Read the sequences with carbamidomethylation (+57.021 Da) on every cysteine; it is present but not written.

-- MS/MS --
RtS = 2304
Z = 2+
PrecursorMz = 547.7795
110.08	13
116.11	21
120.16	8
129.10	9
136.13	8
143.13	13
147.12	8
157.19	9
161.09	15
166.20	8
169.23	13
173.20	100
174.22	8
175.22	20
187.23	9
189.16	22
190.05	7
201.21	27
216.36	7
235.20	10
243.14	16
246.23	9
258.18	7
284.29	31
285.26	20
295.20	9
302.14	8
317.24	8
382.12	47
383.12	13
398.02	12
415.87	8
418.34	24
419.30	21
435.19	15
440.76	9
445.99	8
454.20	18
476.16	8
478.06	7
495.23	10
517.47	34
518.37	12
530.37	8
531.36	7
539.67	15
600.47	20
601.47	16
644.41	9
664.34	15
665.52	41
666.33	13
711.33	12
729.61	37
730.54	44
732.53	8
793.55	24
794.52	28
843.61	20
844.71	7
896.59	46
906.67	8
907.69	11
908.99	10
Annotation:
175.22  y1+
246.23  y2+
317.24  y3+
418.34  y4+
517.47  y5+
664.34  y6+
793.55  y7+
906.67  y8+
189.16  b2+
302.14  b3+
157.19  y1-H2O+
284.29  b3-H2O+
161.09  a2+
518.37  y5+ iso1
Peptide matches:
* STLEM(ox)VTAAR, confident, 99%
Theoretical neutral mass: 1093.5438 Da
Mass error: +0.6 ppm
Bonds covered: 8 of 9
Protein match: Electron transfer flavoprotein, alpha subunit (DR_0970, Q9RVQ2)
Organism: Deinococcus radiodurans

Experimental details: Proteolysis: trypsin. Fragmentation was carried out by HCD. Fragment tolerance: 0.5 m/z.